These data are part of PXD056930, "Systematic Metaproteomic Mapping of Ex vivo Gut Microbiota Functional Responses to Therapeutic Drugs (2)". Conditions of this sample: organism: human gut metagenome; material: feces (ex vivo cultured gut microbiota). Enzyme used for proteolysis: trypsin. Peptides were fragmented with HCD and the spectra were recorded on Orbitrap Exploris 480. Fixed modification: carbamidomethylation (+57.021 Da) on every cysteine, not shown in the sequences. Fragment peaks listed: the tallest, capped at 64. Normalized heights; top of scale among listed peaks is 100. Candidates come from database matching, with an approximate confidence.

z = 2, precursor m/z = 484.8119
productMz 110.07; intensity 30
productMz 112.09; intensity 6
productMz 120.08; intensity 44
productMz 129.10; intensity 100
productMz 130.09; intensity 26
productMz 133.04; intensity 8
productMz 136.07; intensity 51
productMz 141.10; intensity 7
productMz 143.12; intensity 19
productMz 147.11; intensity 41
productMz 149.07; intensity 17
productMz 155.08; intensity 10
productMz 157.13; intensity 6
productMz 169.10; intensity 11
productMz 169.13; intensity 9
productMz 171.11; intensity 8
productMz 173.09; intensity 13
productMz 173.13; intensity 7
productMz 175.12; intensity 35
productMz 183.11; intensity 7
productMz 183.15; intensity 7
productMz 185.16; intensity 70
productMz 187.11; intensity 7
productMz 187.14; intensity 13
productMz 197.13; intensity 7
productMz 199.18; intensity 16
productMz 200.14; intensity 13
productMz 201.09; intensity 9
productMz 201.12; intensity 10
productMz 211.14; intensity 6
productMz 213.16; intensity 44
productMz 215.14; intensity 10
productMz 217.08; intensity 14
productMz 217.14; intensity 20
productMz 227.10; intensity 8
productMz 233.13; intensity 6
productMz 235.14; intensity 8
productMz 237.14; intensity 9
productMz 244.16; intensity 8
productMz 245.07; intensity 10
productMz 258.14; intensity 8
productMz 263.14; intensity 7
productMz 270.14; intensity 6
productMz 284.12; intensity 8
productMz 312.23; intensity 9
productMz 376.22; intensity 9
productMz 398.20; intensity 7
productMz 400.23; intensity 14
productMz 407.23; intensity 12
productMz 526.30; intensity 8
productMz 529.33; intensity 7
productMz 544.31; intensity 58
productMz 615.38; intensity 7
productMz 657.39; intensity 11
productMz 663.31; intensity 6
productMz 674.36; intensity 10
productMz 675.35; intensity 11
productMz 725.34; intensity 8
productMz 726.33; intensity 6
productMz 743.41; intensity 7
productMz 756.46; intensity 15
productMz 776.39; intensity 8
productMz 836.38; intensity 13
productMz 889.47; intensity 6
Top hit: VIVIPATQK (0.99)
Formula: C45H81N11O12
Calculated monoisotopic mass: 967.6066 Da
Matched intensity: 41%
Bonds covered: 5 of 8
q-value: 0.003
Order taken from the database: V1-I2, P5-A6, T7-Q8
Ions assigned:
129.10	y1-H2O
130.09	y1-NH3
147.11	y1
185.16	a2
213.16	b2
258.14	y2-NH3
270.14	int(PAT)
312.23	b3
376.22	y3
398.20	int(PATQ)
526.30	y5-H2O
544.31	y5
657.39	y6
756.46	y7